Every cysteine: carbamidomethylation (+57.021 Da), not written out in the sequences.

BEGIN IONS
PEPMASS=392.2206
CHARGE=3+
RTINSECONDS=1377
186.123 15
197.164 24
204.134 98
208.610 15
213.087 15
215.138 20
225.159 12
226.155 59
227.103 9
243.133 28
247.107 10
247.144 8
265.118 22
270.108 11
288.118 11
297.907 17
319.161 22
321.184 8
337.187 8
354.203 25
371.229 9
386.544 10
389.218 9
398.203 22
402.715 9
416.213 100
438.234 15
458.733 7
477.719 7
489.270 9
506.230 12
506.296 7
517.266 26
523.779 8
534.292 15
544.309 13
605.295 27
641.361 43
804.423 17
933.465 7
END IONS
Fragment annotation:
m/z 416.213: y4
m/z 204.134: y2
m/z 226.155: int(PK)
m/z 641.361: y6
m/z 243.133: int(IE)
m/z 517.266: b4-NH3
m/z 354.203: b3-NH3
m/z 319.161: y3
m/z 398.203: y4-H2O
m/z 215.138: int(IE-CO)
m/z 804.423: y7
m/z 213.087: int(PD)
m/z 438.234: int(PKPD)
m/z 186.123: y2-H2O
m/z 208.610: y4^2+
m/z 534.292: b4
m/z 544.309: y5
m/z 225.159: b2-NH3
m/z 270.108: int(PDG)
m/z 386.544: p-NH3^3+
m/z 402.715: y7^2+
m/z 389.218: int(YPK)
m/z 371.229: b3
m/z 321.184: y6^2+
m/z 523.779: y9^2+
m/z 506.296: a4
m/z 933.465: y8
Candidates, best first:
1. KIEYPKPDGK (near certain)
Modified residues: none; Molecular formula: C54H87N13O16; Monoisotopic mass: 1173.6394 Da; Matched intensity: 79%; Bonds covered: 8 of 9; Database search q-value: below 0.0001; Observed mass: 1173.640 Da

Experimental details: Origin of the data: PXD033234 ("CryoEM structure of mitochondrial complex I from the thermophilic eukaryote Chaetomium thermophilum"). This sample is of Thermochaetoides thermophila origin. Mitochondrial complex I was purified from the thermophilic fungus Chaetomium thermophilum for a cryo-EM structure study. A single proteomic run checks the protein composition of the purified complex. Sample details: material: purified mitochondrial complex I. The proteins underwent trypsin digestion. Peptides were fragmented with HCD and the spectra were recorded on Orbitrap Fusion Lumos.